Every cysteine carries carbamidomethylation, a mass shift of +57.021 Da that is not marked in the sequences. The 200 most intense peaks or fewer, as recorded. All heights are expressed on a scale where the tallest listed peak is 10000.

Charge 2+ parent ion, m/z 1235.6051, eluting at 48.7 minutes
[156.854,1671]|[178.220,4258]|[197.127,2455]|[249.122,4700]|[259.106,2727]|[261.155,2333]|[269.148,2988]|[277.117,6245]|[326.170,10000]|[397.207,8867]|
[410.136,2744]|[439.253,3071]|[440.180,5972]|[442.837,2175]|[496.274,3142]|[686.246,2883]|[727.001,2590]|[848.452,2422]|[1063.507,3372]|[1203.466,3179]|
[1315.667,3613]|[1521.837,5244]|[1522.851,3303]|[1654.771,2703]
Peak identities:
261.155	y2
269.148	b2
326.170	b3
397.207	b4
496.274	b5
Likeliest peptide: (+26.02)-ELGAVENIEVVDIDVTDDASVNK
Certainty: 40%

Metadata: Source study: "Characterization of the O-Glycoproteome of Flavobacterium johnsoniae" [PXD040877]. The sample derives from Flavobacterium johnsoniae UW101. The sample: strain: UW101; material: soluble fraction; extract: SDS-PAGE gel bands, trypsin digest. The enzyme used for digestion was trypsin. The spectra were recorded on Orbitrap Fusion Lumos.